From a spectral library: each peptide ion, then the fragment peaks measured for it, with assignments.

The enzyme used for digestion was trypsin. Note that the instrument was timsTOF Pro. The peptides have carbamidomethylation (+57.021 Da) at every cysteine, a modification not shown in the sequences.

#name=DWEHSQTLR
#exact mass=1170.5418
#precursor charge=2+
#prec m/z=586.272
mz | norm. int. | ion
--- | --- | ---
239.103 | 8 | 
252.109 | 9 | 
256.100 | 15 | 
274.111 | 20 | a2
276.151 | 8 | 
288.195 | 8 | y2
295.100 | 8 | 
302.110 | 8 | b2
303.095 | 8 | 
309.165 | 8 | 
312.179 | 11 | 
324.146 | 8 | 
345.211 | 15 | 
352.183 | 10 | 
362.690 | 9 | y6-17(2+)
371.200 | 16 | y6(2+)
371.717 | 13 | 
373.225 | 9 | 
389.245 | 12 | y3
399.643 | 12 | 
416.189 | 10 | 
418.213 | 8 | 
423.163 | 8 | 
436.222 | 19 | 
437.711 | 9 | 
440.144 | 11 | 
464.180 | 9 | 
500.272 | 8 | y4-17
517.310 | 12 | y4
520.248 | 43 | y8-17(2+)
528.760 | 12 | y8(2+)
529.256 | 32 | 
533.749 | 8 | 
555.755 | 9 | 
556.251 | 14 | 
558.326 | 11 | 
567.280 | 9 | 
569.250 | 22 | 
570.266 | 8 | 
570.290 | 9 | 
571.162 | 8 | 
600.139 | 11 | 
604.332 | 100 | y5
614.325 | 8 | 
634.337 | 9 | 
636.300 | 19 | 
643.316 | 9 | 
655.225 | 10 | 
670.796 | 9 | 
678.353 | 11 | 
725.382 | 8 | 
726.333 | 14 | 
731.029 | 8 | 
741.390 | 60 | y6
801.407 | 9 | 
813.474 | 8 | 
823.384 | 11 | 
824.306 | 12 | 
852.419 | 15 | y7-18
870.435 | 50 | y7
872.478 | 13 | 
906.425 | 8 | 
943.517 | 9 | 
1056.480 | 9 | 
//
Confidence in the match: secure, 99%

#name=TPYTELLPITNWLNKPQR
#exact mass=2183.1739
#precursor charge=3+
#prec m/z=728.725
mz | norm. int. | ion
--- | --- | ---
321.684 | 14 | y5(2+)
344.178 | 11 | internal TEL
363.169 | 15 | 
389.176 | 11 | 
400.229 | 51 | y3
402.173 | 9 | internal TNW
447.189 | 11 | 
457.262 | 23 | internal TELL
463.214 | 18 | b4
474.197 | 9 | 
496.351 | 11 | 
508.249 | 10 | 
528.319 | 14 | y4
564.256 | 11 | 
565.302 | 16 | 
571.291 | 9 | 
576.596 | 10 | 
577.550 | 12 | 
578.808 | 12 | y9(2+)
592.249 | 27 | b5
596.557 | 10 | 
612.309 | 9 | internal PITNW
615.175 | 10 | 
618.575 | 11 | 
642.365 | 28 | y5
643.366 | 31 | 
663.026 | 13 | 
675.356 | 11 | y11-17(2+)
681.197 | 10 | 
683.876 | 100 | y11(2+)
684.311 | 13 | 
686.366 | 10 | 
687.327 | 17 | b6-18
689.369 | 21 | 
689.717 | 14 | 
695.044 | 15 | y17(3+)
695.128 | 9 | 
695.712 | 51 | 
700.365 | 17 | 
705.347 | 10 | b6
706.340 | 27 | 
715.361 | 16 | 
717.364 | 14 | 
722.725 | 10 | precursor-18(3+)
740.421 | 28 | y12(2+)
756.444 | 38 | 
788.437 | 11 | y13-17(2+)
796.955 | 23 | y13(2+)
797.467 | 30 | 
818.431 | 13 | b7
861.476 | 34 | y14(2+)
910.902 | 15 | 
911.999 | 21 | y15(2+)
912.507 | 44 | y15(2+) iso1
913.397 | 9 | 
913.522 | 10 | 
917.504 | 9 | 
941.527 | 13 | y7
942.522 | 17 | 
993.537 | 22 | y16(2+)
994.509 | 12 | 
994.529 | 32 | 
1043.053 | 15 | 
1056.576 | 11 | 
//
Confidence in the match: secure, 99%